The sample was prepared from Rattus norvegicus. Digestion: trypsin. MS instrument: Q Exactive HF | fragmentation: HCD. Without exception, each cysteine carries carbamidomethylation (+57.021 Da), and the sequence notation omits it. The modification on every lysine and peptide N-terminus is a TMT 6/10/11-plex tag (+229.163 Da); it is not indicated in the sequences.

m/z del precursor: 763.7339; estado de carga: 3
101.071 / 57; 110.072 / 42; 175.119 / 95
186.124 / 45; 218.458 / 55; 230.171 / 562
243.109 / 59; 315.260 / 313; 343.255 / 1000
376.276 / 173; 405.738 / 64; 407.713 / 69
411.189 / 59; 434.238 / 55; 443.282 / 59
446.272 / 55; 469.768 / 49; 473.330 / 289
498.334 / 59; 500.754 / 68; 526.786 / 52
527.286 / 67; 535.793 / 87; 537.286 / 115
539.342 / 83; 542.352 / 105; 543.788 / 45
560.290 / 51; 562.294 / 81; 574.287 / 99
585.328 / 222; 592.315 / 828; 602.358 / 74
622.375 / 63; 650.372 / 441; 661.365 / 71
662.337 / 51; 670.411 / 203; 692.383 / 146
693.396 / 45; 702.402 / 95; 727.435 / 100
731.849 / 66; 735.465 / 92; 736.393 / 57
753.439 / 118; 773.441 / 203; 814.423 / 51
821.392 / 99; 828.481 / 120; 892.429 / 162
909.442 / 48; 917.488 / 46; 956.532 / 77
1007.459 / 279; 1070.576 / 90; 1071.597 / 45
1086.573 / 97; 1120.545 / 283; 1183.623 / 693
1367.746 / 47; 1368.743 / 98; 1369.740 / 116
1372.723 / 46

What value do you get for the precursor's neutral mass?
2288.180 Da = 3 × (m/z − 1.00728).

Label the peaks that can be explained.
175.119: y1 +R, 434.238: y4 +TGT, 562.294: y5 +Q, 661.365: y6 +V, 821.392: y7 +C, 892.429: y8 +A, 1007.459: y9 +D, 1120.545: y10 +I, 443.282: b2 +VN, 542.352: b3 +V, 670.411: b4 +Q, 727.435: b5 +G, 828.481: b6 +T, 956.532: b7 +Q, 1070.576: b8 +N, 101.071: imm Q, 230.171: tag ion

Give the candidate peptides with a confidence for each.
* VNVQGTQNVIDACVQTGTR	0.99

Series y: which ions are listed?
y1, y4, y5, y6, y7, y8, y9 and y10.

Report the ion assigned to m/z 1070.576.
The annotation at m/z 1070.576 is b8, which stands for the first 8 residues (VNVQGTQN), charge 1+.

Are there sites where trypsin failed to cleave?
No.